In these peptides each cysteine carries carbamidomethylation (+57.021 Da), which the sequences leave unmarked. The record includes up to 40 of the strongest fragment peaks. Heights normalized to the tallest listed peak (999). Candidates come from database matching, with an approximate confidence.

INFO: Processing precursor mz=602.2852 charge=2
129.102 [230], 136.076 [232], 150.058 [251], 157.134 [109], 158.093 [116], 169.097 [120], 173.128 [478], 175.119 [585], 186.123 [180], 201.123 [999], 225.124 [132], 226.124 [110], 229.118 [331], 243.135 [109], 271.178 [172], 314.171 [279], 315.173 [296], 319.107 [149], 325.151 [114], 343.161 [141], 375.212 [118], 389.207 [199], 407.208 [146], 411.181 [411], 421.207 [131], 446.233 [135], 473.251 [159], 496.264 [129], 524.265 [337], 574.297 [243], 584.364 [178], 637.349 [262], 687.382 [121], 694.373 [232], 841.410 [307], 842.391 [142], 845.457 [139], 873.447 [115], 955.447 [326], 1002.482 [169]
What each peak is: 150.058 y1 +M | 411.181 b3 +LCH | 524.265 b4 +L | 637.349 b5 +L | 694.373 b6 +G | 841.410 b7 +M[+15.9949] | 421.207 b7(2+) | 955.447 b8 +N | 319.107 internal GM[+15.9949]N
Peptide: LCHLLGM[+15.9949]NVM - 0.99
Modified residues: oxidation on M7
Elemental formula: C50H86N14O14S3
Theoretical neutral mass: 1202.5610 Da
Precursor mass error: -4.3 ppm
Cleavages seen: 7 of 9
Observed mass: 1202.556 Da
Order taken from the database: L1-H3

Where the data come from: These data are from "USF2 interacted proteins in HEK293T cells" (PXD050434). The sample material stems from Homo sapiens. The peptides result from digestion with trypsin. Measured on Orbitrap Exploris 240 (HCD).